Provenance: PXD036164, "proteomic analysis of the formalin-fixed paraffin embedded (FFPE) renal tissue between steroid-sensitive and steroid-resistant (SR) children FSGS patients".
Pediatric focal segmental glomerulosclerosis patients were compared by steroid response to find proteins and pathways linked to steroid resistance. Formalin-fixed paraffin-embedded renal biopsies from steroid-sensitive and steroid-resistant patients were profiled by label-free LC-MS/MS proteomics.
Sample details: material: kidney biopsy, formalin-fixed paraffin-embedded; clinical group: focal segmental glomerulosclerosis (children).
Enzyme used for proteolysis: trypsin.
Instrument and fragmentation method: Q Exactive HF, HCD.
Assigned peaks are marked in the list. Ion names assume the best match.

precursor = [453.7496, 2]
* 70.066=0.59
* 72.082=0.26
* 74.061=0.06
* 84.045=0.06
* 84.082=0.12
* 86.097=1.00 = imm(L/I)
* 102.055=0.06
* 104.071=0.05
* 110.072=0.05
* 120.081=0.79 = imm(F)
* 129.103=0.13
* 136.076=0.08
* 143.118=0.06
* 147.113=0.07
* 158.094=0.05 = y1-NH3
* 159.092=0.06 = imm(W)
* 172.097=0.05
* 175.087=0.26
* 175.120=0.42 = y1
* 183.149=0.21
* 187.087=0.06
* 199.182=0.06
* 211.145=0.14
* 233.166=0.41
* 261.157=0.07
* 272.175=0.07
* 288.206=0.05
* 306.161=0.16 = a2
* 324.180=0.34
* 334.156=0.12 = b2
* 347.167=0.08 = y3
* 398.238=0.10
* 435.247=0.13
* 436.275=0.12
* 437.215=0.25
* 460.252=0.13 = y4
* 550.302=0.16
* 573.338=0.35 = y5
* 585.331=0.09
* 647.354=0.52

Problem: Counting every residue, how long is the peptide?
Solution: 7 residues long.

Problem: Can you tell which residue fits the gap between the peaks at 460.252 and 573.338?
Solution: Delta = 113.086; match: leucine or isoleucine (L/I) (residue mass 113.084).

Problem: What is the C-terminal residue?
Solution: Arginine, i.e. R.

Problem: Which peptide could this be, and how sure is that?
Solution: FWLLGDR (95%)